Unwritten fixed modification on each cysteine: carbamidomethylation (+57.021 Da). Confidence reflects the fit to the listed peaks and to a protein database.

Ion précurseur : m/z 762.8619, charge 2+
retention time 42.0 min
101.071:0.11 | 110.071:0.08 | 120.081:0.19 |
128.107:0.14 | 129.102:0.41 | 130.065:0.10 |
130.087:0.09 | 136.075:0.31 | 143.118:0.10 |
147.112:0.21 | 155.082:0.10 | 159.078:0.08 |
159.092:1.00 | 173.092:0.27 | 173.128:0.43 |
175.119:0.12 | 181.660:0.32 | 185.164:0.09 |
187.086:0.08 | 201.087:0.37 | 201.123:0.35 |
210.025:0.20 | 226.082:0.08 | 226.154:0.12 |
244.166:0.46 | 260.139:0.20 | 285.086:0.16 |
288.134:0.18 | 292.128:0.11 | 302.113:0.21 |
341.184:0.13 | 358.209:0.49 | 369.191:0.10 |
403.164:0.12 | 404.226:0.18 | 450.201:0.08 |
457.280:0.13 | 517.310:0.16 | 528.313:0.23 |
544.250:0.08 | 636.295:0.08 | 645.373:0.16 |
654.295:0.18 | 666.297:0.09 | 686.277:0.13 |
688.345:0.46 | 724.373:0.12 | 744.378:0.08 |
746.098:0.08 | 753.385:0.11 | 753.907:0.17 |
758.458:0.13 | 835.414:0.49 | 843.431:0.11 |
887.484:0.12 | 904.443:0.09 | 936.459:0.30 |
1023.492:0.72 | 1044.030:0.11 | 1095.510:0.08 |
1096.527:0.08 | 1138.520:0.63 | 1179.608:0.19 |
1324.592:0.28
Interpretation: VTWDSTFCAVNPK (very high)
Molecular formula: C68H101N17O21S
Mass error: +0.9 ppm
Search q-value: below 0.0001
Source protein: Coronin-1B (Coro1b, Q9WUM3)
Protein positions: 34-46
Organism: Mus musculus
Observed mass: 1523.709 Da
Fragment assignments:
mz,ion
120.081,imm. F
129.102,y1-H2O
130.087,y1-NH3
147.112,y1
159.092,imm. W
173.128,a2
201.123,b2
226.154,y2-H2O
244.166,y2
260.139,internal TW-CO
288.134,internal TW
302.113,internal WD
341.184,y3-NH3
358.209,y3
369.191,b3-H2O
403.164,internal TWD
457.280,y4
528.313,y5
654.295,y11-NH3²⁺
688.345,y6
835.414,y7
936.459,y8
1023.492,y9
1138.520,y10
1324.592,y11

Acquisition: Organism(s): Mus musculus. The sample: material: keratinocytes; genotype: Cre-inducible TurboID-MAP3K1 transgenic. For digestion, trypsin was used. Acquisition: HCD on Orbitrap Eclipse.